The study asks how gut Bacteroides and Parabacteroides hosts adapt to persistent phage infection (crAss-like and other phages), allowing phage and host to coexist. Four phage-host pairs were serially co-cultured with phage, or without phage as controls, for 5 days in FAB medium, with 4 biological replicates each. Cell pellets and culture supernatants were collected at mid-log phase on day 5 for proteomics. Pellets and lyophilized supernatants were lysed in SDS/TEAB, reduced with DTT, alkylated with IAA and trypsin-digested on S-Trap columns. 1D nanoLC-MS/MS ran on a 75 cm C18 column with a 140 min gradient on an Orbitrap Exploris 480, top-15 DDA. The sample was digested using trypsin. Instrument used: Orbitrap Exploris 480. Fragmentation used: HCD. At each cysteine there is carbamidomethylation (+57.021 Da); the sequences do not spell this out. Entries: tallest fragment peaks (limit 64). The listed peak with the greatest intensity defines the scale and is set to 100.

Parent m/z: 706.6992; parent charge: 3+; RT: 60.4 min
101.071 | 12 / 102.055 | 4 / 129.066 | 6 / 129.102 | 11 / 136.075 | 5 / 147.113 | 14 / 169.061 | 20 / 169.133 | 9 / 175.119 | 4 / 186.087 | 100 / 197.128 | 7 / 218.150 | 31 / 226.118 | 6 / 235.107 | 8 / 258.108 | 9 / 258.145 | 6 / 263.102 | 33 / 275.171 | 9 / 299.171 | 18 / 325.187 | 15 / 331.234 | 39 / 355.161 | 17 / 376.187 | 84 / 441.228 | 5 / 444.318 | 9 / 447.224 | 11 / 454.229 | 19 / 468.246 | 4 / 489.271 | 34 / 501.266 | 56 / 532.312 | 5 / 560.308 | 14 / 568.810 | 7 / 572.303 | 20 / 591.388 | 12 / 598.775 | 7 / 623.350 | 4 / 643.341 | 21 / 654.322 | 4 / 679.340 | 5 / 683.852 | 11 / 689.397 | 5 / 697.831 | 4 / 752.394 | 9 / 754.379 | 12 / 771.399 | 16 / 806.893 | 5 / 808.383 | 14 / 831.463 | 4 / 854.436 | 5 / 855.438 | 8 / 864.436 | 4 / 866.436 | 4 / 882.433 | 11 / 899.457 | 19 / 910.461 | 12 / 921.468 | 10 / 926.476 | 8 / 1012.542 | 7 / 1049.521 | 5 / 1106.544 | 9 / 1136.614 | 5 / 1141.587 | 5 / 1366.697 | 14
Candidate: GQIPVQEPQEIQQAAPEQK (0.99)
Mods: none
Explained intensity: 57%
Backbone bonds with an ion: 13 of 18
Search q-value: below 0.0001
Protein: Protein translocase subunit SecA (secA, A0A6N2WLR3)
Peaks accounted for: imm Q 101.071, imm E 102.055, y1-H2O 129.102, y1 147.113, b2-NH3 169.061, int. PV-CO 169.133, b2 186.087, int. PV 197.128, int. PQ 226.118, int. QE 258.108, y2-NH3 258.145, y2 275.171, b3 299.171, int. PVQ 325.187, int. QEP 355.161, y8-H2O++ 441.228, int. PVQE 454.229, int. PQEI 468.246, y4 501.266, y5 572.303, b6 623.350, y6 643.341, int. PVQEPQ 679.340, y12++ 683.852, b7 752.394, y7-NH3 754.379, y7 771.399, y8-NH3 882.433, y8 899.457, y16++ 910.461, y9 1012.542, b10 1106.544, y10 1141.587, y12 1366.697